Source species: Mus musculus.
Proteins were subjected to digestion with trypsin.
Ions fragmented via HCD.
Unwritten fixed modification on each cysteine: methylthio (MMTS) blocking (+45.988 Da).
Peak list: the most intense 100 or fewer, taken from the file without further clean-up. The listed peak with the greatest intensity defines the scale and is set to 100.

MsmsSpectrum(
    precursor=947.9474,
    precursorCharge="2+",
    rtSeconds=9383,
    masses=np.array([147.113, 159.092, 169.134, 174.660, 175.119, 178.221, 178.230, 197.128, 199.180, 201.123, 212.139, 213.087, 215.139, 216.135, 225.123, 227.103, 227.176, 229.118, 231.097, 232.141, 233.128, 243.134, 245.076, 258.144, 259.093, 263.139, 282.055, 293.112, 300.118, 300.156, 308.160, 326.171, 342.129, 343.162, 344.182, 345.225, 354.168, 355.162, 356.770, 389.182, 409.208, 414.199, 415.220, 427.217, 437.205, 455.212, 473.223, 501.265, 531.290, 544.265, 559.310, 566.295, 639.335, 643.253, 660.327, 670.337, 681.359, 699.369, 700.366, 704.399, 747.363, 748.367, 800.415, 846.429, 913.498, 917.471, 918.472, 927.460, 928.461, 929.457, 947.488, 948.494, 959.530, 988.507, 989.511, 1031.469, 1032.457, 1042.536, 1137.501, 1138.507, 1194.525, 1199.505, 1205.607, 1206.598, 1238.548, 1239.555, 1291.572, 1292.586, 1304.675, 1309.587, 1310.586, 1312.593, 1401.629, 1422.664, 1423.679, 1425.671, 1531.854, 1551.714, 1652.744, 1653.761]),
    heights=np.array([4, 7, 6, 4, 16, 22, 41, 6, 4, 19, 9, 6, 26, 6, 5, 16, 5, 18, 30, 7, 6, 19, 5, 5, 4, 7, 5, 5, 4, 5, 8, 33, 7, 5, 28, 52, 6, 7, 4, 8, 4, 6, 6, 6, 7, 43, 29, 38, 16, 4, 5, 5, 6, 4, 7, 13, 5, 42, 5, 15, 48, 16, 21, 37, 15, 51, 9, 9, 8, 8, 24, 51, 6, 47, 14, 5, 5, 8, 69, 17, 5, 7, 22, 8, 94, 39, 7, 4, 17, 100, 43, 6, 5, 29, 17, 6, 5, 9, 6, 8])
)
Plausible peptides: {"EITELATCAAVSEADIGR": "very strong, 99%"}
Mods: only the fixed ones; Monoisotopic mass: 1893.8812 Da; Explained intensity: 62%; Cleavages seen: 15 of 17; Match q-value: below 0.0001; Observed mass: 1893.880 Da
Annotation:
175.119 → y1
232.141 → y2
345.225 → y3
531.290 → y5
660.327 → y6
747.363 → y7
846.429 → y8
917.471 → y9
988.507 → y10
1137.501 → y11
1238.548 → y12
1309.587 → y13
1422.664 → y14
1551.714 → y15
243.134 → b2
344.182 → b3
473.223 → b4
1291.572 → y13-H2O
225.123 → b2-H2O
326.171 → b3-H2O
455.212 → b4-H2O
639.335 → b6-H2O
215.139 → a2
201.123 → int. DI-CO
213.087 → int. TE-H2O
229.118 → int. DI
231.097 → int. TE
258.144 → int. AVS
300.156 → int. ADI
415.220 → int. TELA
748.367 → y7 isotope
918.472 → y9 isotope
989.511 → y10 isotope
1138.507 → y11 isotope
1239.555 → y12 isotope
1292.586 → y13-H2O isotope
1310.586 → y13 isotope
1423.679 → y14 isotope